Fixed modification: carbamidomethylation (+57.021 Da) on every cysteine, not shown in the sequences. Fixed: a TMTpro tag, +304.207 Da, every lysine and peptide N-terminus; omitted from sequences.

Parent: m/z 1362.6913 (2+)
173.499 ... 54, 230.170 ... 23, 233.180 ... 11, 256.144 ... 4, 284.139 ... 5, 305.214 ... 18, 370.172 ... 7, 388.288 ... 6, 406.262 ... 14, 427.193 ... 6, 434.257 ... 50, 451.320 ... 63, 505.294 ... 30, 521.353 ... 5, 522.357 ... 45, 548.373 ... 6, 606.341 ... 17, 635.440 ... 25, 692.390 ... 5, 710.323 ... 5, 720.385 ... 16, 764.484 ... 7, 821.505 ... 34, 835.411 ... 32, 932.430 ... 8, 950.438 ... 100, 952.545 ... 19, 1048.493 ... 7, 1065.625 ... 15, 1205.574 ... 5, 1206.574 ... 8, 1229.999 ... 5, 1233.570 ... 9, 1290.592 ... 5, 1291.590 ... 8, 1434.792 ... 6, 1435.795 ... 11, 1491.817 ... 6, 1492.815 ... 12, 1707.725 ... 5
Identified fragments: {"950.44": "b6", "451.32": "y1", "434.26": "b1", "522.36": "y2", "821.51": "y5", "835.41": "b5", "505.29": "b2", "635.44": "y3", "952.55": "y6", "305.21": "tag ion", "606.34": "b3", "720.39": "b4", "1065.63": "y7", "406.26": "a1", "1435.80": "y11+i", "1233.57": "b8", "932.43": "b6-H2O", "370.17": "PSGQ internal", "764.48": "y4", "1434.79": "y11", "1491.82": "y12", "284.14": "PW internal", "1205.57": "a8", "692.39": "a4", "1290.59": "b9", "256.14": "PW-CO internal"}
Matches:
  EATNDDPWGPSGQLMGEIAK (very high)
Modifications: only the fixed ones
Chemical formula: C106[13C]14H188N26[15N]4O39S
Calculated mass: 2723.3722 Da
Precursor error: -1.5 ppm
Bond coverage: 15 of 19

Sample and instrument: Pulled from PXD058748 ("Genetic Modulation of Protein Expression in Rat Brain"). The material is from Rattus norvegicus. Recorded for this sample: material: whole brain. Proteolytic enzyme: trypsin. Which instrument and fragmentation? Orbitrap Fusion and HCD.